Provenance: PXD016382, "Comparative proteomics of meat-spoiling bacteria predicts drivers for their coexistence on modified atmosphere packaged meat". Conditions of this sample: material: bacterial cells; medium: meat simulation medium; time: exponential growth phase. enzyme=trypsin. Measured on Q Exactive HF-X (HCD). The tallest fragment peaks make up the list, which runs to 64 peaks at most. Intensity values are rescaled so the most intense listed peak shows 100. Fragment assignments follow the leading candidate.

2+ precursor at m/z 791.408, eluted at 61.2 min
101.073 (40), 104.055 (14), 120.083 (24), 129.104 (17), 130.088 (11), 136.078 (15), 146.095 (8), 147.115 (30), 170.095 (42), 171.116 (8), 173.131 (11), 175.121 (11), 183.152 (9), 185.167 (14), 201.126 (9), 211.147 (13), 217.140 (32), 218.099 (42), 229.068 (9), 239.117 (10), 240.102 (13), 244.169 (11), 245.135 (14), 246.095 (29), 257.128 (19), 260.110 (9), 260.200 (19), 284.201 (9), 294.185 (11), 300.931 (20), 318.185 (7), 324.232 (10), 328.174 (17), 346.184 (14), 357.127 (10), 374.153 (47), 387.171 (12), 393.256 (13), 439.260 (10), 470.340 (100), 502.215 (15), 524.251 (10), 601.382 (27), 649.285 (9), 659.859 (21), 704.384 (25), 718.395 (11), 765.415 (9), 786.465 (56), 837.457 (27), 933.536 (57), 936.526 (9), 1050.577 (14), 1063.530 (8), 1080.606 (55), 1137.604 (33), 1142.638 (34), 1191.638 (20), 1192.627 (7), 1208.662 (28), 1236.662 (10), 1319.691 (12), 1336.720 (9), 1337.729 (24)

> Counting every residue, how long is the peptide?
Its length is 13 residues.

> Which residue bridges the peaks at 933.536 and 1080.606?
The interval measures 147.070 and matches phenylalanine (F), residue mass 147.068.

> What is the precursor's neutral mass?
In daltons, 1580.801, from (m/z − 1.00728) × 2.

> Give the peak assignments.
101.073 (imm. Q); 104.055 (imm. M); 120.083 (imm. F); 129.104 (y_1-H2O); 130.088 (y_1-NH3); 147.115 (y_1); 183.152 (internal-PL-CO); 211.147 (internal-PL); 218.099 (a_2); 229.068 (b_2-NH3); 246.095 (b_2); 257.128 (internal-QQ); 260.110 (internal-MQ); 260.200 (y_2); 324.232 (internal-PLL); 357.127 (b_3-NH3); 374.153 (b_3); 470.340 (y_4); 502.215 (b_4); 601.382 (y_5); 649.285 (b_5); 786.465 (y_7); 933.536 (y_8); 1080.606 (y_9); 1191.638 (y_10-NH3); 1208.662 (y_10); 1319.691 (y_11-NH3); 1336.720 (y_11)

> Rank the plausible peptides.
#1 NMQQFFGQMPLLK (0.99)
Likely also present: MITVSNVSLLFSDR, 2+, precursor 791.43. Ions: 175.121 (y_1); 245.135 (b_2); 346.184 (b_3); 524.251 (y_4); 837.457 (y_7); 936.526 (y_8); 1050.577 (y_9); 1137.604 (y_10); 1337.729 (y_12)